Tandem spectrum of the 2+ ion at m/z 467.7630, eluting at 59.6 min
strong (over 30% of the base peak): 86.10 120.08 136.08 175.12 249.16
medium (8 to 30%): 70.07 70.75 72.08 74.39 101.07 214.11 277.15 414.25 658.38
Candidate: YLMLPAAR
Match probability: 0.90
Next best: nothing close
PTMs: none
Molecular formula: C43H71N11O10S
Calculated mass: 933.5106 Da
Precursor error: +0.9 ppm
Bonds covered: 3 of 7
Precursor neutral mass: 933.511 Da
Fragment matches:
y1+	175.12
y4+	414.25
y6+	658.38
b2+	277.15
a2+	249.16
immonium P	70.07
immonium L/I	86.10
immonium Y	136.08

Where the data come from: The sample is from Microbacterium sp. LEw-1055. Experimental condition: strain: Viu22. Peptides were produced with trypsin as the protease. The instrument in this experiment was Q Exactive HF.